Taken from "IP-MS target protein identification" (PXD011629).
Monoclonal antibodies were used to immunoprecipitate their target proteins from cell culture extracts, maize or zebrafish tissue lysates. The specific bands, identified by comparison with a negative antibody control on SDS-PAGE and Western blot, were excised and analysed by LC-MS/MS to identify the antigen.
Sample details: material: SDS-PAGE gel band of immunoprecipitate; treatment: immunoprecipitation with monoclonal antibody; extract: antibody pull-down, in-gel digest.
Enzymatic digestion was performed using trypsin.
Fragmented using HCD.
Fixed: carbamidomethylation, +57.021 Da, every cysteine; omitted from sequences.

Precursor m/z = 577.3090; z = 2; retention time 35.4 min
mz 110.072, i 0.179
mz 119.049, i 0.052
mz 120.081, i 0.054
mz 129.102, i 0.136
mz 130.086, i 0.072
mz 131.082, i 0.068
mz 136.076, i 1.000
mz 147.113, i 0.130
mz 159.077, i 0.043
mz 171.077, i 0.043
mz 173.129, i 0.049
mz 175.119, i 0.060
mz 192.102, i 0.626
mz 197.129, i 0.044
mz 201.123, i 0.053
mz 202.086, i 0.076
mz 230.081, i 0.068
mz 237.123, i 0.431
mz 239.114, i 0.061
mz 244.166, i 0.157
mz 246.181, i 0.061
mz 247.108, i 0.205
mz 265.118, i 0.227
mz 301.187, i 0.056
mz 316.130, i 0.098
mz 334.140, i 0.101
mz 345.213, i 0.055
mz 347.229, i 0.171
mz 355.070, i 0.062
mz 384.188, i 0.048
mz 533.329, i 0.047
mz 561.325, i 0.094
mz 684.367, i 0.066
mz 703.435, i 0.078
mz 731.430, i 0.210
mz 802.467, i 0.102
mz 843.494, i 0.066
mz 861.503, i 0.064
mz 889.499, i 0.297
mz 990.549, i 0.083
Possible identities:
#1 YTSAGIS[+27.9949]VTVK [probable]
Modified residues: formylation on S7; Precursor mass error: +0.7 ppm; Matched intensity: 63%; Source protein: High affinity immunoglobulin gamma Fc receptor I (FCGR1A, P12314); Protein positions: 176-186; Taxon: Homo sapiens; Measured neutral mass: 1152.603 Da; Order not fixed by the main ion series: G5-I6, S7-V8
Annotated peaks: 147.113 [y1+ +K] | 246.181 [y2+ +V] | 347.229 [y3+ +T] | 561.325 [y5+ +S[+27.9949]V] | 731.430 [y7+ +GI] | 802.467 [y8+ +A] | 889.499 [y9+ +S] | 990.549 [y10+ +T] | 265.118 [b2+ +YT] | 129.102 [y1-H2O+] | 130.086 [y1-NH3+] | 247.108 [b2-H2O+] | 334.140 [b3-H2O+] | 237.123 [a2+] | 131.082 [int SA-CO] | 159.077 [int SA] | 173.129 [int VT-CO] | 201.123 [int VT] | 136.076 [Y immonium]